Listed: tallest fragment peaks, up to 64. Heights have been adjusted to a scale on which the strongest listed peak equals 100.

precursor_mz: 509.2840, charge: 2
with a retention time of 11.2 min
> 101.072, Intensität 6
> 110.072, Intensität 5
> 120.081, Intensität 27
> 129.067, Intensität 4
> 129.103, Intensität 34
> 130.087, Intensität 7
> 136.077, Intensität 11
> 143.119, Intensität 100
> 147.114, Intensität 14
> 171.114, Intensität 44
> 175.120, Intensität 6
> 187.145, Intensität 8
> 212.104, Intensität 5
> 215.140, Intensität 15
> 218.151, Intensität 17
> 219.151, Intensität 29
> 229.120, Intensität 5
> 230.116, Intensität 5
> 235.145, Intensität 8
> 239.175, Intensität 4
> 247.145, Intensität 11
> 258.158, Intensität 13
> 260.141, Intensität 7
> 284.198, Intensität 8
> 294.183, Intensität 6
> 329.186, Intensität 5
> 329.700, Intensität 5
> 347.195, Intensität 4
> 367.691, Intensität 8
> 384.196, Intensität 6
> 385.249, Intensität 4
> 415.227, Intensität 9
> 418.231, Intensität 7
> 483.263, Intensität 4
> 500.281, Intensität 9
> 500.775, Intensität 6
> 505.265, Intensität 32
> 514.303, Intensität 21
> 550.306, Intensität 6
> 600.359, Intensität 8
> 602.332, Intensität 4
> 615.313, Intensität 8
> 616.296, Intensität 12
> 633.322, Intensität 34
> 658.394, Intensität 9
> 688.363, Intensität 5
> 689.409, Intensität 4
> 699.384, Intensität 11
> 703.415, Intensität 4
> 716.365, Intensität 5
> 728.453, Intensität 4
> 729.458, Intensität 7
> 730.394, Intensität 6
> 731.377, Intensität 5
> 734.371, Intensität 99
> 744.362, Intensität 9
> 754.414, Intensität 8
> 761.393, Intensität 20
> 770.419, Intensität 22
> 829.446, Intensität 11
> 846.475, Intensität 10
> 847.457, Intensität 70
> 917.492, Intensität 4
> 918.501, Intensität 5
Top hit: GILTQSAEAK
Reliability: 99%
Theoretical neutral mass: 1016.5502 Da; Protein: Aminotransferase class I and II (DEACI_2848, A0A8S0Y3K8); Species: Acididesulfobacillus acetoxydans; Precursor neutral mass: 1016.553 Da; Order not fixed by the main ion series: G1-I2
Fragment matches:
> 101.072, Intensität 6 "imm Q"
> 110.072, Intensität 5 "n/a"
> 120.081, Intensität 27 "n/a"
> 129.067, Intensität 4 "n/a"
> 129.103, Intensität 34 "y1-H2O"
> 130.087, Intensität 7 "y1-NH3"
> 136.077, Intensität 11 "n/a"
> 143.119, Intensität 100 "a2"
> 147.114, Intensität 14 "y1"
> 171.114, Intensität 44 "b2"
> 175.120, Intensität 6 "n/a"
> 187.145, Intensität 8 "internal LT-CO"
> 212.104, Intensität 5 "internal TQ-H2O"
> 215.140, Intensität 15 "internal LT"
> 218.151, Intensität 17 "y2"
> 219.151, Intensität 29 "n/a"
> 229.120, Intensität 5 "n/a"
> 230.116, Intensität 5 "internal TQ"
> 235.145, Intensität 8 "n/a"
> 239.175, Intensität 4 "n/a"
> 247.145, Intensität 11 "n/a"
> 258.158, Intensität 13 "n/a"
> 260.141, Intensität 7 "n/a"
> 284.198, Intensität 8 "b3"
> 294.183, Intensität 6 "n/a"
> 329.186, Intensität 5 "y3-H2O"
> 329.700, Intensität 5 "n/a"
> 347.195, Intensität 4 "y3"
> 367.691, Intensität 8 "y7^2+"
> 384.196, Intensität 6 "n/a"
> 385.249, Intensität 4 "b4"
> 415.227, Intensität 9 "y8-H2O^2+"
> 418.231, Intensität 7 "y4"
> 483.263, Intensität 4 "n/a"
> 500.281, Intensität 9 "parent-H2O^2+"
> 500.775, Intensität 6 "parent-NH3^2+"
> 505.265, Intensität 32 "y5"
> 514.303, Intensität 21 "n/a"
> 550.306, Intensität 6 "n/a"
> 600.359, Intensität 8 "n/a"
> 602.332, Intensität 4 "n/a"
> 615.313, Intensität 8 "y6-H2O"
> 616.296, Intensität 12 "y6-NH3"
> 633.322, Intensität 34 "y6"
> 658.394, Intensität 9 "n/a"
> 688.363, Intensität 5 "n/a"
> 689.409, Intensität 4 "n/a"
> 699.384, Intensität 11 "n/a"
> 703.415, Intensität 4 "n/a"
> 716.365, Intensität 5 "y7-H2O"
> 728.453, Intensität 4 "n/a"
> 729.458, Intensität 7 "n/a"
> 730.394, Intensität 6 "n/a"
> 731.377, Intensität 5 "n/a"
> 734.371, Intensität 99 "y7"
> 744.362, Intensität 9 "n/a"
> 754.414, Intensität 8 "n/a"
> 761.393, Intensität 20 "n/a"
> 770.419, Intensität 22 "n/a"
> 829.446, Intensität 11 "y8-H2O"
> 846.475, Intensität 10 "n/a"
> 847.457, Intensität 70 "y8"
> 917.492, Intensität 4 "n/a"
> 918.501, Intensität 5 "n/a"
Likely also present: VFAGQPNVGK [z=2] - b2 247.15, y5 514.30, y7 699.38, y8 770.42, y9 917.49

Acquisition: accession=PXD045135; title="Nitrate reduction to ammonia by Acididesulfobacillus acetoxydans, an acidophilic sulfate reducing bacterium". The sample was prepared from Acididesulfobacillus acetoxydans. The sample: strain: DSM 29876; material: cells; medium: anoxic basal medium with glycerol and yeast extract; time: mid-exponential phase; treatment: sulfate as electron acceptor (20 mM sulfate). Digestion was done with trypsin. Measured on Orbitrap Exploris 480 (HCD).